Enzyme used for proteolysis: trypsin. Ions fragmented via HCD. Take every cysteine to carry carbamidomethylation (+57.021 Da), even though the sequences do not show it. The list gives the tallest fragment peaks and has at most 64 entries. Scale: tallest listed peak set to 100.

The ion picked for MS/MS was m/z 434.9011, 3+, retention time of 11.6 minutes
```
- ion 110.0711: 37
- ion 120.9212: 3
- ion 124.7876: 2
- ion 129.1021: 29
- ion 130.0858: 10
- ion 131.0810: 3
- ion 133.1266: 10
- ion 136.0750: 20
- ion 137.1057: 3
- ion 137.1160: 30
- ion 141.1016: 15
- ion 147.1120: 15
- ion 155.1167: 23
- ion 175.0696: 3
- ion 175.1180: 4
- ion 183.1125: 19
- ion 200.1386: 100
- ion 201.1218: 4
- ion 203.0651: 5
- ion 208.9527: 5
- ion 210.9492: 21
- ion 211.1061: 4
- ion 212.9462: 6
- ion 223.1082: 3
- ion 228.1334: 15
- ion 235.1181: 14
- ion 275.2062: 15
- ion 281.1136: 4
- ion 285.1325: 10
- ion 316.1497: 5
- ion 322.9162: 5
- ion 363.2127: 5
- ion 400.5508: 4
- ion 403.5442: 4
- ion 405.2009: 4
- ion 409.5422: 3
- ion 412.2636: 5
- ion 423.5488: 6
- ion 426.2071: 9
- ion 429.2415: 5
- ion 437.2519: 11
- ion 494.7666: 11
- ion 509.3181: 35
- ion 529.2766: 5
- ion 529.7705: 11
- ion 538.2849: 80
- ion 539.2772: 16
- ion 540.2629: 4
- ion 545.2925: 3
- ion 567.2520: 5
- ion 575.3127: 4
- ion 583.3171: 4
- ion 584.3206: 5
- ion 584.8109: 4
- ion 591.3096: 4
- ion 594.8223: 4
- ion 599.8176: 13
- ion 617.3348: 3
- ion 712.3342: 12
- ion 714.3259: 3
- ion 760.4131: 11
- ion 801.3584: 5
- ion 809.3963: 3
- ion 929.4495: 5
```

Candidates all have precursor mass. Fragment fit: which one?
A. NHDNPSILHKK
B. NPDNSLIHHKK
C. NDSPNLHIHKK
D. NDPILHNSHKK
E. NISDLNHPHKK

Option E.

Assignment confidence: 0.99
Fragment assignments: immonium H at 110.0711 | y1-H2O at 129.1021 | y1-NH3 at 130.0858 | y1 at 147.1120 | int SD-CO at 175.0696 | int IS-H2O at 183.1125 | a2 at 200.1386 | int IS at 201.1218 | int SD at 203.0651 | b2-NH3 at 211.1061 | b2 at 228.1334 | int HP at 235.1181 | y2 at 275.2062 | int ISD at 316.1497 | int PHK at 363.2127 | y3 at 412.2636 | y7^2 at 437.2519 | y8^2 at 494.7666 | y4 at 509.3181 | y9-H2O^2 at 529.2766 | y9-NH3^2 at 529.7705 | y9^2 at 538.2849 | y10^2 at 594.8223 | y6 at 760.4131